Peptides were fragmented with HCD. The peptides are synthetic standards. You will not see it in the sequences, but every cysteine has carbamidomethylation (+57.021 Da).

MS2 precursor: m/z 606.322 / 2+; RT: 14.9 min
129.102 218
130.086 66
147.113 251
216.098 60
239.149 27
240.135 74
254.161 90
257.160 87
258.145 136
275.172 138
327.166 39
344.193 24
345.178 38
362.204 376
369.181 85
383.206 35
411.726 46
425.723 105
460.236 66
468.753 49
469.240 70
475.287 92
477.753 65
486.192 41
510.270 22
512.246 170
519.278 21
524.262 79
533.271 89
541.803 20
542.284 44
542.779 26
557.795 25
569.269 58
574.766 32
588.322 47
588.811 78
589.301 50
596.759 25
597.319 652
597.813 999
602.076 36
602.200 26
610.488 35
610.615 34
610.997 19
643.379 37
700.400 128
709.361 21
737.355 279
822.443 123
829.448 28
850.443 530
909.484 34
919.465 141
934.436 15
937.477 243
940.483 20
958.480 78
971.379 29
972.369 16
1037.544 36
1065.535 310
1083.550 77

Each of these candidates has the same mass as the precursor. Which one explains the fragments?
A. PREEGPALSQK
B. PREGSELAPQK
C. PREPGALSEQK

Chosen: A (PREEGPALSQK). Matched b and y ions stand at 21 for A, 11 for B and 11 for C.

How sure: very strong
Matched peaks:
597.813: p-NH3++
597.319: p-H2O++
850.443: b8
362.204: y3
1065.535: b10
737.355: b7
147.113: y1
937.477: b9
129.102: y1-H2O
512.246: b4
919.465: b9-H2O
275.172: y2
258.145: y2-NH3
700.400: y7
822.443: a8
425.723: b8++
475.287: y4
254.161: b2
533.271: b10++
257.160: y2-H2O
369.181: b7++
524.262: b10-H2O++
958.480: y9
469.240: b9++
460.236: b9-H2O++
130.086: y1-NH3
216.098: internal-SQ
569.269: b5
345.178: y3-NH3
643.379: y6
1037.544: a10
383.206: b3
909.484: a9
829.448: y8
557.795: y10++
344.193: y3-H2O
709.361: a7
940.483: y9-H2O